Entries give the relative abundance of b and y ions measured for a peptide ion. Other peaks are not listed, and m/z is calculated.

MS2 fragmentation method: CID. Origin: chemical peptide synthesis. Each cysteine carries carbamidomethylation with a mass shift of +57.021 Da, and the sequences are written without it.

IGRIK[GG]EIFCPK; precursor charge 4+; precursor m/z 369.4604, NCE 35
147.11[30] <y1>
228.15[20] <b5+++>
244.17[240] <y2>
271.16[60] <b6+++>
276.14[110] <y4++>
308.86[90] <b7+++>
327.21[30] <b3>
332.68[40] <y5++>
341.72[80] <b5++>
357.88[270] <b8+++>
383.54[30] <y8+++>
397.20[30] <y6++>
404.20[390] <y3>
406.24[220] <b6++>
411.23[70] <b9+++>
435.58[50] <y9+++>
440.30[30] <b4>
454.58[999] <y10+++>
462.78[130] <b7++>
518.27[20] <y7++>
536.32[170] <b8++>
551.26[310] <y4>
616.33[20] <b9++>
664.35[30] <y5>
664.86[10] <b10++>
793.39[20] <y6>

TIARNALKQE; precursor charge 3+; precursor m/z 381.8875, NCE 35
215.14[70] <b2>
314.18[10] <b6++>
370.72[30] <b7++>
404.21[10] <y3>
465.26[999] <y8++>
498.80[20] <b9++>
517.30[20] <y4>
521.80[40] <y9++>

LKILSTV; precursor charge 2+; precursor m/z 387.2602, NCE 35
118.09[50] <y1>
219.13[80] <y2>
242.19[330] <b2>
306.17[729] <y3>
328.72[40] <b6++>
355.27[130] <b3>
419.25[40] <y4>
468.35[999] <b4>
532.33[460] <y5>
555.39[70] <b5>
656.43[250] <b6>
660.43[80] <y6>

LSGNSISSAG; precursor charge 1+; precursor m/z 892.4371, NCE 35
321.14[23] <y4>
372.19[80] <b4>
434.22[34] <y5>
459.22[126] <b5>
521.26[57] <y6>
572.30[402] <b6>
635.30[23] <y7>
659.34[149] <b7>
692.32[241] <y8>
746.37[299] <b8>
779.35[46] <y9>
817.41[999] <b9>

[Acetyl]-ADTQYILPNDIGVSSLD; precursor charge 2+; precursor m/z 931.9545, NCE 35
330.13[30] <b3>
334.16[10] <y3>
421.19[120] <y4>
458.19[110] <b4>
520.26[10] <y5>
577.28[80] <y6>
621.25[509] <b5>
690.37[30] <y7>
734.34[909] <b6>
805.39[20] <y8>
847.42[779] <b7>
1016.49[999] <y10>
1058.52[10] <b9>
1129.57[639] <y11>
1173.54[10] <b10>
1242.66[70] <y12>
1286.63[180] <b11>
1343.65[20] <b12>
1405.72[50] <y13>
1442.72[260] <b13>
1529.75[40] <b14>

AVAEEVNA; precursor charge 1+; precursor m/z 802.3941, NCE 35
303.17[10] <y3>
371.19[50] <b4>
432.21[40] <y4>
500.24[350] <b5>
561.25[60] <y5>
599.30[999] <b6>
632.29[120] <y6>
713.35[410] <b7>

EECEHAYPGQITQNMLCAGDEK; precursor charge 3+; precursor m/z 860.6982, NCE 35
260.12[20] <y5++>
276.16[30] <y2>
340.14[20] <y6++>
343.12[20] <b5++>
391.18[60] <y3>
396.68[50] <y7++>
419.12[10] <b3>
448.20[140] <y4>
460.17[30] <b7++>
462.20[20] <y8++>
508.69[10] <b8++>
519.24[180] <y5>
537.20[40] <b9++>
548.17[20] <b4>
583.25[70] <y10++>
601.23[190] <b10++>
633.78[100] <y11++>
657.77[190] <b11++>
679.27[400] <y6>
685.22[50] <b5>
690.32[120] <y12++>
708.30[130] <b12++>
754.35[130] <y13++>
756.26[60] <b6>
772.33[240] <b13++>
782.86[30] <y14++>
792.36[380] <y7>
829.35[380] <b14++>
831.38[999] <y15++>
894.87[330] <b15++>
912.92[60] <y16++>
919.33[569] <b7>
923.40[200] <y8>
948.43[60] <y17++>
951.41[350] <b16++>
1016.38[40] <b8>
1016.96[40] <y18++>
1031.43[200] <b17++>
1037.44[330] <y9>
1066.95[270] <b18++>
1073.40[40] <b9>
1081.49[30] <y19++>
1095.46[150] <b19++>
1152.97[160] <b20++>
1161.50[50] <y20++>
1165.50[140] <y10>
1201.46[90] <b10>
1217.49[90] <b21++>
1226.02[10] <y21++>
1266.55[240] <y11>
1314.54[90] <b11>
1379.63[60] <y12>
1415.59[30] <b12>

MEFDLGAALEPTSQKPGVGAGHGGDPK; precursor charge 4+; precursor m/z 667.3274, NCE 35
244.17[200] <y2>
261.09[60] <b2>
408.16[20] <b3>
523.19[30] <b4>
524.76[20] <y12++>
530.61[50] <y17+++>
573.62[30] <y18+++>
611.31[50] <y19+++>
634.99[50] <y20+++>
636.27[90] <b5>
652.84[20] <y14++>
658.67[50] <y21+++>
677.68[20] <y22+++>
693.29[20] <b6>
715.37[50] <y23+++>
738.35[30] <y8>
753.72[60] <y24+++>
764.33[40] <b7>
795.37[210] <y9>
802.74[300] <y25+++>
808.38[999] <b25+++>
835.37[60] <b8>
845.75[60] <y26+++>
859.93[50] <y18++>
894.44[280] <y10>
916.47[30] <y19++>
948.45[40] <b9>
951.46[70] <y11>
951.99[30] <y20++>
1016.02[10] <y22++>
1077.49[20] <b10>

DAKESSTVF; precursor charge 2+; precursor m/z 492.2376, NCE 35
166.09[340] <y1>
187.07[30] <b2>
265.15[50] <y2>
315.17[30] <b3>
366.20[20] <y3>
399.21[10] <y7++>
409.70[240] <b8++>
434.72[10] <y8++>
444.21[20] <b4>
453.23[50] <y4>
531.24[90] <b5>
540.27[20] <y5>
618.27[30] <b6>
669.31[40] <y6>
719.32[130] <b7>
797.40[70] <y7>
818.39[999] <b8>

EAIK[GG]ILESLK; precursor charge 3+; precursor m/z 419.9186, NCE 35
147.11[20] <y1>
238.64[10] <y4++>
260.20[30] <y2>
295.18[320] <y5++>
335.20[30] <b5++>
347.23[120] <y3>
351.72[180] <y6++>
391.74[50] <b6++>
472.79[220] <y7++>
476.27[999] <y4>
529.33[60] <y8++>
556.31[10] <b4>
564.85[10] <y9++>
589.36[659] <y5>
669.39[10] <b5>
702.44[120] <y6>

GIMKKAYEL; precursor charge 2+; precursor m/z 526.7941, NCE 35
171.11[109] <b2>
261.14[73] <y2>
302.15[36] <b3>
376.22[200] <y6++>
396.73[36] <b7++>
424.21[54] <y3>
430.25[54] <b4>
441.74[999] <y7++>
461.25[490] <b8++>
495.24[73] <y4>
498.28[127] <y8++>
558.34[73] <b5>
623.34[272] <y5>
629.38[200] <b6>
751.43[908] <y6>
792.44[254] <b7>
882.48[472] <y7>
921.49[73] <b8>